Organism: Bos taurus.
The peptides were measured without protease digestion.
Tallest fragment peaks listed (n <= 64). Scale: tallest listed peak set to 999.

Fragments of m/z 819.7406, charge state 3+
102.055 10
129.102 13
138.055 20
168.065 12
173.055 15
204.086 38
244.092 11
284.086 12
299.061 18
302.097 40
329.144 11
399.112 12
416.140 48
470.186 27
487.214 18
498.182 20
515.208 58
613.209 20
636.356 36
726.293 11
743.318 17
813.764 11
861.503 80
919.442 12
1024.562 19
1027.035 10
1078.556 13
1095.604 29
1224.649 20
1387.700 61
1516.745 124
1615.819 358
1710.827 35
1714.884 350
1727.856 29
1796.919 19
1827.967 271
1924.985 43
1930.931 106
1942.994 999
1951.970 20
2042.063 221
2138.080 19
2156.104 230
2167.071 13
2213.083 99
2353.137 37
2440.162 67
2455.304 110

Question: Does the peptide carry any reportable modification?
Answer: No, nothing to report.

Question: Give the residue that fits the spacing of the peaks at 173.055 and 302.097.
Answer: Spacing 129.042 -> glutamate (E), residue mass 129.043.

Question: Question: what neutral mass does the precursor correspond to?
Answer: From (m/z − 1.00728) × 3 we get 2456.200 Da.

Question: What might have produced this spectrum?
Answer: DGENVDLVVEYEAYPKPVHRQ
Probability correct: 99%

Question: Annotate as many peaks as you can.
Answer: immonium E = 102.055; b2 = 173.055; internal EN = 244.092; b3-H2O = 284.086; b3 = 302.097; internal NVD = 329.144; b4-NH3 = 399.112; b4 = 416.140; a5 = 487.214; b5-NH3 = 498.182; b5 = 515.208; b6-NH3 = 613.209; y5 = 636.356; b7-NH3 = 726.293; b7 = 743.318; y7 = 861.503; y8 = 1024.562; y18^2 = 1078.556; y9 = 1095.604; y10 = 1224.649; y11 = 1387.700; y12 = 1516.745; y13 = 1615.819; y14 = 1714.884; y15 = 1827.967; y16-H2O = 1924.985; y16 = 1942.994; y17 = 2042.063; y18-H2O = 2138.080; y18 = 2156.104